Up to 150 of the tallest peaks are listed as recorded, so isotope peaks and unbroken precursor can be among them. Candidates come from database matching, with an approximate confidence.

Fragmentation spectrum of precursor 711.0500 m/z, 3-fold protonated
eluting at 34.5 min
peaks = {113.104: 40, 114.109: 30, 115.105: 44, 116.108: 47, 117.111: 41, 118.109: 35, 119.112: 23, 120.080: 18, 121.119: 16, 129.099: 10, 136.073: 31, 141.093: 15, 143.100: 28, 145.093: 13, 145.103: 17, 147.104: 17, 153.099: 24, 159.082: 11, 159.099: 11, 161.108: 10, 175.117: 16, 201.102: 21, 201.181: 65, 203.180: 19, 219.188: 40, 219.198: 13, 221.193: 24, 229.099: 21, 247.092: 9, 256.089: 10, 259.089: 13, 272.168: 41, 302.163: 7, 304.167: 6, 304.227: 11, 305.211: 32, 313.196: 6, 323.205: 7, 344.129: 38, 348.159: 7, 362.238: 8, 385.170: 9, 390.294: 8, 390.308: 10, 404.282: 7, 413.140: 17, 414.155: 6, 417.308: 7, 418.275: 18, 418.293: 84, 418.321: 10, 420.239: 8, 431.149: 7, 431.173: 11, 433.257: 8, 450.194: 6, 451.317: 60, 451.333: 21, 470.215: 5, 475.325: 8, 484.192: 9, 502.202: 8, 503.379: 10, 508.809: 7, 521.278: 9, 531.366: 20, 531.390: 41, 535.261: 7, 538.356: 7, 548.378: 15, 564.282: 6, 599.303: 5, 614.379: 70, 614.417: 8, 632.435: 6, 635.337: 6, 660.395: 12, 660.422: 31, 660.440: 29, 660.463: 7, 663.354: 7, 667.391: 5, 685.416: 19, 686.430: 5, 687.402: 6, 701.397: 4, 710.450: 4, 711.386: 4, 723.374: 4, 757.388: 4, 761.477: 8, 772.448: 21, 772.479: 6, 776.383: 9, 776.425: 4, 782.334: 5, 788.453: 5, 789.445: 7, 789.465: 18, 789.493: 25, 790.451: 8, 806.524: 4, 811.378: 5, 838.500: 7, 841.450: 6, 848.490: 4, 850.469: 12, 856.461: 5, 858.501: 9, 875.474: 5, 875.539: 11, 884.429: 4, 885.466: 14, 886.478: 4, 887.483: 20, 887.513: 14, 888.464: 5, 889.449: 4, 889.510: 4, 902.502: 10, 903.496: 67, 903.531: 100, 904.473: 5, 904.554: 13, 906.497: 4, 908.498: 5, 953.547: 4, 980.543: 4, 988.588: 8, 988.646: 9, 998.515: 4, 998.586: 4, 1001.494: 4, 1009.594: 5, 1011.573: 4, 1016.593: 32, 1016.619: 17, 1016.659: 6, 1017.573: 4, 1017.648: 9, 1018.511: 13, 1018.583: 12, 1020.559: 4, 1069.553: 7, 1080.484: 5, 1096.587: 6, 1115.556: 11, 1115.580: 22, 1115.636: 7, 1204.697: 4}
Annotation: 451.317: y1 +K[iTRAQ8plex], 614.379: y2 +Y, 685.416: y3 +A, 772.448: y4 +S, 887.483: y5 +D, 1018.511: y6 +M, 1115.580: y7 +P, 418.293: b1 +[iTRAQ8plex]-L, 660.422: b3 +LE, 789.465: b4 +E, 903.496: b5 +N, 1016.593: b6 +L, 1001.494: y6-NH3, 998.586: b6-H2O, 390.294: a1, 503.379: a2, 632.435: a3, 344.129: internal PMD, 136.073: imm(Y), 305.211: cleaved tag, 113.104: reporter, 114.109: reporter, 115.105: reporter, 116.108: reporter, 117.111: reporter, 118.109: reporter, 119.112: reporter, 121.119: reporter
Peptide: [iTRAQ8plex]-LLEENLPMDSAYK[iTRAQ8plex] (99%)
Modifications: an iTRAQ 8-plex tag on the N-terminus and an iTRAQ 8-plex tag on K13
Molecular formula: C81[13C]14H155N21[15N]2O29S
Cleavages seen: 11 of 12
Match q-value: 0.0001
Order taken from the database: L2-E3

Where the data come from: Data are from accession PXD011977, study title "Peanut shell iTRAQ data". Organism: Arachis hypogaea. The proteins had been digested by trypsin. Recorded on TripleTOF 5600.